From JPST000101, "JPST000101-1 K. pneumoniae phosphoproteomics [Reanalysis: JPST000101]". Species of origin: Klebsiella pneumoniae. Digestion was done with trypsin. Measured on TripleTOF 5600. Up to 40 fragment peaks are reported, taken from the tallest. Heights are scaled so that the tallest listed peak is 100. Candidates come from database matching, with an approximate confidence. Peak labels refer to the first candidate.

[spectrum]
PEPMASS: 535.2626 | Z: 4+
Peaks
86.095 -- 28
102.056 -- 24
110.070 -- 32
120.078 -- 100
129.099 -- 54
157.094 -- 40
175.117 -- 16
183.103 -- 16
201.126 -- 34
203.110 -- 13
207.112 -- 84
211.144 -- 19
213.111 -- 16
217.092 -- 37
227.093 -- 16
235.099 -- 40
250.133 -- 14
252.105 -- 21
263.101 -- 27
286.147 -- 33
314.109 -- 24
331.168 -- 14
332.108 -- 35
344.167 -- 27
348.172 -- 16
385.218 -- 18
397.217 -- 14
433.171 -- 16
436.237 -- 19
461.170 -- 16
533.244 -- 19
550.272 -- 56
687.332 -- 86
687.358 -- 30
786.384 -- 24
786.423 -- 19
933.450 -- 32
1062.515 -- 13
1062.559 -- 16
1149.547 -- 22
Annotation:
175.117: y1 +R
183.103: y2++ +W[Trp->Kynurenin]
436.237: y3 +A
550.272: y4 +N
687.332: y5 +H
344.167: y5++
1062.515: y8 +EFV
1149.547: y9 +S
533.244: y13+++
348.172: y2-NH3
332.108: int(DSE)
102.056: imm(E)
110.070: imm(H)
120.078: imm(F)
Best candidate: GVEVVGVSFDSEFVHNAW[Trp->Kynurenin]R (prob. 0.40)